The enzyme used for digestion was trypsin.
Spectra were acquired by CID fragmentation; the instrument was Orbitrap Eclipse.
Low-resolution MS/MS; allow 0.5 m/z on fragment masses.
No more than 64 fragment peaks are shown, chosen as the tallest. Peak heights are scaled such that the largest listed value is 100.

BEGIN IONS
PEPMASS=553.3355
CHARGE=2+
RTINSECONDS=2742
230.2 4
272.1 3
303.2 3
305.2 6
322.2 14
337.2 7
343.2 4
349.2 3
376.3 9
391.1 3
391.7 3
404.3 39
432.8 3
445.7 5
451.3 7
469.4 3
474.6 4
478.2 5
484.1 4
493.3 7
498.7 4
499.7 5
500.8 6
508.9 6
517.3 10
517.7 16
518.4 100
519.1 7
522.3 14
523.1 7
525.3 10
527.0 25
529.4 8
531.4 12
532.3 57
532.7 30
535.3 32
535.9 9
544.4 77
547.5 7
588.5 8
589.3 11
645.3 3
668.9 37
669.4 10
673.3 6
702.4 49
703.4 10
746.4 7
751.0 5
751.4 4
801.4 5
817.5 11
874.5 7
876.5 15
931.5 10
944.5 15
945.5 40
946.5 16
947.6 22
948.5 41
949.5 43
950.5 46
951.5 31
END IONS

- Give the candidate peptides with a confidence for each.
  - (+304.21)-VIAGTAGGR (confidence 99%)

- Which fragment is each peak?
  y6 (518.4), parent-H2O^2 (544.4), y8 (702.4), b1 (404.3), y7 (589.3), b6 (817.5), b2 (517.3), b8 (931.5), y8+i (703.4), a1 (376.3), b3 (588.5), b5 (746.4), b7 (874.5), y3-NH3 (272.1), b4 (645.3)

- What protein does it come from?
  Ribosomal RNA small subunit methyltransferase D (KY5_5748, A0A291QGX7), residues 4 to 12.